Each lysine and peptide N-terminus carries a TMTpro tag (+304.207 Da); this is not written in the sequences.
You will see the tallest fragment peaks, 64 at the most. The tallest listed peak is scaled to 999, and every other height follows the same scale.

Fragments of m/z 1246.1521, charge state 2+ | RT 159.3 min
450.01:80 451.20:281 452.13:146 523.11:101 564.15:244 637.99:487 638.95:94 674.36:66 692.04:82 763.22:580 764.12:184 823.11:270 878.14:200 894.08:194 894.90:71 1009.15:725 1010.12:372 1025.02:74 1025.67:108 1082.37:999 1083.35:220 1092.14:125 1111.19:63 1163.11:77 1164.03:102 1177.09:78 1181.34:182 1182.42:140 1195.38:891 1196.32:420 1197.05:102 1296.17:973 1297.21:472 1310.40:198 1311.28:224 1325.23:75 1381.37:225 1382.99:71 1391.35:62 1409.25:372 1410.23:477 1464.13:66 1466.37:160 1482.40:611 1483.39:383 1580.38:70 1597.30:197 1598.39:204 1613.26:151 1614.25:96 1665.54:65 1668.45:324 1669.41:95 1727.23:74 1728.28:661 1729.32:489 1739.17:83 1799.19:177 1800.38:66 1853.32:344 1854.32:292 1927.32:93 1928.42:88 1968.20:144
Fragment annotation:
y1 +K	451.20
y2 +L	564.15
y3 +Q	692.04
y4 +A	763.22
y5 +D	878.14
y7 +GF	1082.37
y8 +I	1195.38
y9 +D	1310.40
y10 +A	1381.37
y11 +T	1482.40
y13 +AD	1668.45
b2 +FA	523.11
b3 +D	637.99
b5 +NA	823.11
b6 +A	894.08
b7 +D	1009.15
b9 +TA	1181.34
b10 +D	1296.17
b11 +I	1409.25
b12 +G	1466.37
y3-H2O	674.36
y12-NH3	1580.38
b8-H2O	1092.14
b9-H2O	1163.11
b11-H2O	1391.35
b3 iso1	638.95
y4 iso1	764.12
b6 iso1	894.90
b7 iso1	1010.12
y7 iso1	1083.35
b9 iso1	1182.42
y8 iso1	1196.32
b10 iso1	1297.21
y11 iso1	1483.39
y13 iso1	1669.41
Proposed peptide: FADNAADTADIGFDAQLK
Posterior probability: 99%
Also possible: nothing close
Formula: C98[13C]14H173N23[15N]4O36; Backbone bonds with an ion: 15 of 17; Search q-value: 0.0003

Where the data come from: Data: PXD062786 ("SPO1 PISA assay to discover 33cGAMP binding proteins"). Sampled organism(s): Bacillus phage SPO1. Infected lysate plus ligand (200 µM) heated 48–58 °C; soluble fraction reduced, alkylated, precipitated, trypsin/LysC digested, TMTpro 16-plex labelled, pooled, high-pH fractionated (6); Orbitrap Eclipse with FAIMS, 180-min nanoLC, SPS-MS3 quantification. Recorded for this sample: material: phage-infected cell lysate; extract: soluble protein after heat treatment (PISA); multiplexed conditions: buffer control, 3′3′-cGAMP 200 µM, 3′3′-cGG 200 µM; heat gradient 48–58 °C. Proteolysis: trypsin. Measured on Orbitrap Eclipse (CID). Fragment tolerance: 0.5 m/z.